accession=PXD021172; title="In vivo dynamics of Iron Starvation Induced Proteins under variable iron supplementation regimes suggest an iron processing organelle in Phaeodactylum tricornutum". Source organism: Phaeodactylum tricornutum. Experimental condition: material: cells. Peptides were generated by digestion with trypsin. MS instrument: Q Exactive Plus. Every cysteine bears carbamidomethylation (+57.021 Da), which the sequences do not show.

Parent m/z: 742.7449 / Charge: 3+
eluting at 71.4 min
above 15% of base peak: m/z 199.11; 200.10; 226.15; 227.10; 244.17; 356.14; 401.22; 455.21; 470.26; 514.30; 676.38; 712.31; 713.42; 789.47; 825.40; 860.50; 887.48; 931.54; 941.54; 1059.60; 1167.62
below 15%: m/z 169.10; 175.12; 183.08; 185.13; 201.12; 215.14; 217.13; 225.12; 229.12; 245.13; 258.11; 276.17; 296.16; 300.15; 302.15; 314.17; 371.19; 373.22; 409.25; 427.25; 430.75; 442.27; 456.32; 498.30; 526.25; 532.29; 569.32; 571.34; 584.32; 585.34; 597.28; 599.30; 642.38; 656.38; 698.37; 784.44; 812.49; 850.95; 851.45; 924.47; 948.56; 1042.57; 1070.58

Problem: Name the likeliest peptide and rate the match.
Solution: KFPFGVLAAQPEEVAADLVPK
Confidence: 99%
Close rivals: none

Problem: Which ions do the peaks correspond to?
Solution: {"185.13": "LA internal", "199.11": "PE-CO internal", "200.10": "AQ internal", "201.12": "EV-CO internal", "217.13": "FP-CO internal", "226.15": "y2-H2O", "227.10": "PE internal", "229.12": "EV internal", "244.17": "y2", "245.13": "FP internal", "258.11": "AAD internal", "276.17": "b2", "300.15": "EVA internal", "302.15": "PFG internal", "356.14": "PEE internal", "371.19": "EVAA internal", "373.22": "b3", "401.22": "PFGV internal", "430.75": "b8^2", "455.21": "PEEV internal", "456.32": "y4", "514.30": "PFGVL internal", "526.25": "PEEVA internal", "571.34": "y5", "584.32": "y11^2", "585.34": "PFGVLA internal", "597.28": "PEEVAA internal", "642.38": "y6", "676.38": "b6", "713.42": "y7", "789.47": "b7", "812.49": "y8", "860.50": "b8", "931.54": "b9", "941.54": "y9", "1042.57": "b10-NH3", "1059.60": "b10", "1070.58": "y10", "1167.62": "y11"}

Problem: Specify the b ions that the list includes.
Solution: b2, b3, b6, b7, b8, b9 and b10.

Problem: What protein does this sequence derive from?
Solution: Uncharacterized protein (PHATRDRAFT_44908, B7FW30), residues 798 to 818.

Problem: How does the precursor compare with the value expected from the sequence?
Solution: +1.5 ppm, based on a calculated m/z of 742.7438.

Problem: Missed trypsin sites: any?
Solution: 1, C-terminal to K1.